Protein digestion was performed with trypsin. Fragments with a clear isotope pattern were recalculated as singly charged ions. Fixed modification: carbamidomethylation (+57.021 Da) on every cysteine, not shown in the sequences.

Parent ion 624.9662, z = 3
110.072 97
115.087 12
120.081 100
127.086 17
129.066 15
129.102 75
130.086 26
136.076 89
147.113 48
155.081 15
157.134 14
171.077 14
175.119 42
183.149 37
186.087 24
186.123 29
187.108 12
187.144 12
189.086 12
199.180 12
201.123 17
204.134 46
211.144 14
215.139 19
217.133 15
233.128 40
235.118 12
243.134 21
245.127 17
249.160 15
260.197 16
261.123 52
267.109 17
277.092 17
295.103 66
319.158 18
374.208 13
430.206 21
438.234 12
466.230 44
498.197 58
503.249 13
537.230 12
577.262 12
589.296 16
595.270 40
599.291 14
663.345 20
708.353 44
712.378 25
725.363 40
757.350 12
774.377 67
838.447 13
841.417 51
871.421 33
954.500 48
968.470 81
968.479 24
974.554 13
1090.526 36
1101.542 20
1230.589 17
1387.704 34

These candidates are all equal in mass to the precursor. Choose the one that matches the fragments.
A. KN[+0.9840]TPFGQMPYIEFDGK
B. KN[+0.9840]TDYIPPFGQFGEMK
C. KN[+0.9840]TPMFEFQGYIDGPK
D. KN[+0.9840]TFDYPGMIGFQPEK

A - KN[+0.9840]TPFGQMPYIEFDGK. Matched fragment ions of the b and y series: 10 for A, 1 for B, 1 for C and 2 for D.

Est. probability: 0.95
Peak labels: 120.081 is Imm-F, 129.102 is y_1-H2O, 130.086 is y_1-NH3, 136.076 is Imm-Y, 147.113 is y_1, 186.123 is y_2-H2O, 187.108 is y_2-NH3, 204.134 is y_2, 319.158 is y_3, 374.208 is internal-PYI, 430.206 is internal-PFGQ, 466.230 is y_4, 503.249 is internal-PYIE, 577.262 is y_5-H2O, 589.296 is b_5, 595.270 is y_5, 708.353 is y_6, 757.350 is b_7-NH3, 774.377 is b_7, 871.421 is y_7, 968.470 is y_8